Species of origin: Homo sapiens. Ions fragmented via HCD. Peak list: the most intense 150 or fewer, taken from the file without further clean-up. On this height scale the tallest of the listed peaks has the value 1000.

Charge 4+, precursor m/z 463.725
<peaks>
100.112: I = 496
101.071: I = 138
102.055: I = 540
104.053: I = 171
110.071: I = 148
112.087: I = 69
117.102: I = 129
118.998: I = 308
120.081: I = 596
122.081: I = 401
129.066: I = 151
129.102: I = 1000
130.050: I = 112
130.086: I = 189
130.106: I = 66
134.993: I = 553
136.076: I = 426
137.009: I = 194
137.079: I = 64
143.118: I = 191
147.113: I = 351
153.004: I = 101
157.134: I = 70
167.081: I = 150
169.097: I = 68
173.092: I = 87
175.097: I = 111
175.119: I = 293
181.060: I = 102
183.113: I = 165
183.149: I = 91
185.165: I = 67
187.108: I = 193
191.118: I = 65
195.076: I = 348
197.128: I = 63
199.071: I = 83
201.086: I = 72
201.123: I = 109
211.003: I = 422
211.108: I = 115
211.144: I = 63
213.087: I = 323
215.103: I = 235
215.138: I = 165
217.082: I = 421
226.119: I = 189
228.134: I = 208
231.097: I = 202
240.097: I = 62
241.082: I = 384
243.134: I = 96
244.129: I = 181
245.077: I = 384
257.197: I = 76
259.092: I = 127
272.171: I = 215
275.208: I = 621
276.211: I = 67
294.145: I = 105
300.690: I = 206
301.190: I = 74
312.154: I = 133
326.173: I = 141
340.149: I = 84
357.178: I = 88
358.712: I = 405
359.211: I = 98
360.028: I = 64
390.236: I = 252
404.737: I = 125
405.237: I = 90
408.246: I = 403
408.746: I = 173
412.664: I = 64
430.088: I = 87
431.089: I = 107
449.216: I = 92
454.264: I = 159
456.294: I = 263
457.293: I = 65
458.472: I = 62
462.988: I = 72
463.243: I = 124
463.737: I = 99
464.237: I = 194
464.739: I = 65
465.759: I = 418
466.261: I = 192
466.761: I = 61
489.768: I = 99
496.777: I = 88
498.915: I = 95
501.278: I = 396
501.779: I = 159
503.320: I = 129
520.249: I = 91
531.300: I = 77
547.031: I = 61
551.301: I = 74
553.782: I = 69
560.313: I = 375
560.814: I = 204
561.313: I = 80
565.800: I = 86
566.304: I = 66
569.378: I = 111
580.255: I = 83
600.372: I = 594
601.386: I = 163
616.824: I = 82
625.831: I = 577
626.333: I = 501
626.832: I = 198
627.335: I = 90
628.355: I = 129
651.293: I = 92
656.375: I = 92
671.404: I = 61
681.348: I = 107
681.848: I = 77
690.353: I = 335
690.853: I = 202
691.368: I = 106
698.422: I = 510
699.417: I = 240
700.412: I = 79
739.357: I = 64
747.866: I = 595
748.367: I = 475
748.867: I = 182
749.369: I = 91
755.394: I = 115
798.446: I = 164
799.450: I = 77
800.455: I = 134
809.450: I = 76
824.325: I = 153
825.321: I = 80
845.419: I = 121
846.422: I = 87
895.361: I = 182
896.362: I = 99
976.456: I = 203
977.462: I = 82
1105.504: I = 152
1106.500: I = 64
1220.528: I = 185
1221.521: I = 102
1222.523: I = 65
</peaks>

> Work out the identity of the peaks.
129.102: y1-H2O
275.208: y2
747.866: y12++
600.372: y5
625.831: y10++
102.055: a1
626.333: y10++ 13C
748.367: y12++ 13C
136.076: imm(Y)
241.082: b2-H2O
560.313: y9++
147.113: y1
690.353: y11++
390.236: y3
300.690: y5++
560.814: y9++ 13C
231.097: a2
690.853: y11++ 13C
626.832: y10++ 13C2
187.108: y3-NH3++
130.086: y1-NH3
748.867: y12++ 13C2
104.053: imm(M)
454.264: int. PIDK
326.173: int. PID
800.455: y7
503.320: y4
259.092: b2
681.348: y11-H2O++
498.915: y12+++
449.216: int. YRE
520.249: int. YREA
749.369: y12++ 13C3
627.335: y10++ 13C3
340.149: b3-H2O
580.255: int. EMYR
616.824: y10-H2O++
561.313: y9++ 13C2
681.848: y11-H2O++ 13C
257.197: y2-H2O
551.301: y9-H2O++
301.190: y5++ 13C
112.087: imm(R-NH3)
276.211: y2 13C
130.106: y1-H2O 13C
137.079: imm(Y) 13C
739.357: y12-NH3++
671.404: y6

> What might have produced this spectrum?
EEVDEMYREAPIDKK (secure)

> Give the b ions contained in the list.
b2.

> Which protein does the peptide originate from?
Myosin regulatory light polypeptide 9 (MYL9, P24844), residues 137 to 151.

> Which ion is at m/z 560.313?
The peak at m/z 560.313 is the ion y9++, which here means the last 9 residues (YREAPIDKK), charge 2+.